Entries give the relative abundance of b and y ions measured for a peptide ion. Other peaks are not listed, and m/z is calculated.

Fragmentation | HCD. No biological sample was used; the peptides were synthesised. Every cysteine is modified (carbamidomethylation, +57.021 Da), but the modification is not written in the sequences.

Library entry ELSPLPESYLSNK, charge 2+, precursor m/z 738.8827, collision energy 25
147.113 <14> (y1)
243.134 <184> (b2)
261.156 <24> (y2)
330.166 <142> (b3)
348.188 <77> (y3)
427.219 <29> (b4)
461.272 <38> (y4)
469.235 <214> (y8++)
525.777 <58> (y9++)
540.303 <73> (b5)
574.303 <481> (y10++)
617.819 <520> (y11++)
624.335 <28> (y5)
637.356 <3> (b6)
674.361 <6> (y12++)
711.367 <59> (y6)
766.398 <3> (b7)
840.410 <24> (y7)
853.430 <2> (b8)
937.463 <1000> (y8)
1016.494 <5> (b9)
1050.547 <49> (y9)
1129.578 <14> (b10)
1147.599 <398> (y10)
1216.610 <8> (b11)
1234.631 <156> (y11)
1330.652 <2> (b12)

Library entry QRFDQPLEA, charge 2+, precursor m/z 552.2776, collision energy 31
219.098 <46> (y2)
285.167 <15> (b2)
332.182 <12> (y3)
338.164 <196> (b5++)
386.690 <215> (b6++)
429.234 <126> (y4)
443.233 <40> (b7++)
507.754 <19> (b8++)
547.262 <188> (b4)
672.320 <9> (y6)
675.321 <1000> (b5)
772.374 <15> (b6)
885.458 <258> (b7)
1014.500 <17> (b8)

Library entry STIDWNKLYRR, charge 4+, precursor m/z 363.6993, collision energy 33
175.119 <704> (y1)
189.087 <106> (b2)
304.187 <51> (y4++)
368.235 <137> (y5++)
425.256 <368> (y6++)
494.283 <65> (y3)
518.296 <819> (y7++)
575.809 <1000> (y8++)
607.367 <83> (y4)

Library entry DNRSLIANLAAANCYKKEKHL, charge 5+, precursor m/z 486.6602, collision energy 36
132.102 <159> (y1)
193.593 <22> (b3++)
230.077 <18> (b2)
237.109 <27> (b4++)
269.161 <631> (y2)
293.651 <43> (b5++)
350.193 <24> (b6++)
385.711 <37> (b7++)
386.178 <126> (b3)
391.748 <11> (y6++)
397.256 <92> (y3)
407.213 <48> (y9+++)
430.892 <68> (y10+++)
442.733 <69> (b8++)
454.571 <106> (y11+++)
473.210 <316> (b4)
473.279 <28> (y7++)
499.275 <88> (b9++)
515.945 <13> (y13+++)
526.298 <57> (y4)
534.793 <9> (b10++)
553.295 <112> (y8++)
586.294 <1000> (b5)
610.316 <294> (y9++)
615.333 <17> (y16+++)
645.835 <492> (y10++)
654.393 <100> (y5)
681.353 <834> (y11++)
699.378 <336> (b6)
716.872 <460> (y12++)
770.416 <155> (b7)
773.414 <100> (y13++)
782.488 <53> (y6)
830.435 <30> (y14++)
865.954 <26> (y15++)
884.458 <216> (b8)
945.552 <41> (y7)
1105.582 <20> (y8)

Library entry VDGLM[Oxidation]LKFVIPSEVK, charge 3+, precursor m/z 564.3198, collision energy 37
147.113 <242> (y1)
215.103 <149> (b2)
246.181 <274> (y2)
272.124 <52> (b3)
280.158 <77> (y5++)
375.224 <49> (y3)
385.208 <102> (b4)
462.256 <108> (y4)
523.816 <13> (y9++)
532.244 <11> (b5)
559.309 <1000> (y5)
645.328 <12> (b6)
653.876 <56> (y11++)
672.393 <204> (y6)
738.928 <65> (y13++)
771.461 <124> (y7)
773.423 <39> (b7)
796.442 <89> (y14++)
918.529 <284> (y8)
920.491 <171> (b8)
1019.559 <48> (b9)
1046.625 <120> (y9)
1159.708 <51> (y10)

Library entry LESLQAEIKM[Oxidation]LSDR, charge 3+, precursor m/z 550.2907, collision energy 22
175.119 <9> (y1)
243.134 <246> (b2)
319.152 <2> (y5++)
330.166 <23> (b3)
377.178 <7> (y3)
383.200 <12> (y6++)
439.742 <23> (y7++)
443.250 <3> (b4)
490.262 <3> (y4)
504.263 <7> (y8++)
539.782 <38> (y9++)
571.309 <7> (b5)
603.811 <66> (y10++)
637.297 <9> (y5)
642.346 <5> (b6)
660.353 <71> (y11++)
703.869 <1000> (y12++)
737.877 <2> (b13++)
768.390 <162> (y13++)
771.388 <3> (b7)
878.476 <2> (y7)
884.472 <2> (b8)

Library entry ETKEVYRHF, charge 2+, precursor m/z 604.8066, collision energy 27
489.761 <618> (y7++)
522.267 <1000> (b8++)
540.285 <678> (y8++)
587.304 <451> (b5)
622.310 <608> (y4)
721.378 <692> (y5)
850.421 <907> (y6)

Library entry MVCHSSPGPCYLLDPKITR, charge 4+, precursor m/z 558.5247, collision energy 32
175.119 <127> (y1)
231.116 <45> (b2)
276.167 <30> (y2)
307.703 <1000> (y5++)
365.216 <33> (y6++)
389.251 <192> (y3)
391.147 <23> (b3)
459.252 <70> (y11+++)
478.300 <85> (y8++)
510.610 <96> (y13+++)
517.346 <153> (y4)
559.832 <152> (y9++)
614.317 <46> (y16+++)
614.398 <593> (y5)
615.238 <34> (b5)
639.847 <128> (y10++)
667.661 <87> (y17+++)
688.374 <268> (y11++)
700.684 <35> (y18+++)
702.270 <159> (b6)
716.884 <156> (y12++)
729.425 <192> (y6)
765.411 <174> (y13++)
842.509 <181> (y7)
852.443 <38> (y15++)
856.344 <173> (b8)
955.594 <146> (y8)
1113.427 <28> (b10)
1118.657 <68> (y9)

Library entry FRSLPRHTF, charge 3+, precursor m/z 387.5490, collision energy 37
166.086 <742> (y1)
196.108 <51> (b3++)
267.134 <104> (y2)
301.176 <54> (b5++)
304.177 <320> (b2)
379.227 <1000> (b6++)
391.209 <458> (b3)
447.756 <165> (b7++)
498.280 <30> (b8++)
504.293 <528> (b4)
507.286 <127> (y8++)
560.294 <50> (y4)
601.346 <59> (b5)
657.347 <170> (y5)
757.447 <180> (b6)

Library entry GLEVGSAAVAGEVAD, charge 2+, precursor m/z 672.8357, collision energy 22
134.045 <599> (y1)
171.113 <500> (b2)
205.082 <1000> (y2)
300.155 <377> (b3)
304.150 <240> (y3)
399.224 <325> (b4)
561.251 <809> (y6)
614.314 <423> (b7)
685.352 <374> (b8)
731.357 <359> (y8)
784.420 <520> (b9)
1041.521 <608> (b12)
1140.589 <376> (b13)

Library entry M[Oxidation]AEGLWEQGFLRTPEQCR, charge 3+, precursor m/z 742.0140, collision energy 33
175.119 <249> (y1)
219.080 <370> (b2)
348.122 <162> (b3)
405.144 <76> (b4)
463.208 <79> (y3)
518.228 <71> (b5)
632.317 <242> (y10++)
689.304 <182> (y5)
696.346 <515> (y11++)
760.867 <513> (y12++)
790.351 <94> (y6)
853.907 <994> (y13++)
910.449 <328> (y14++)
938.960 <1000> (y15++)
1003.481 <587> (y16++)
1039.000 <235> (y17++)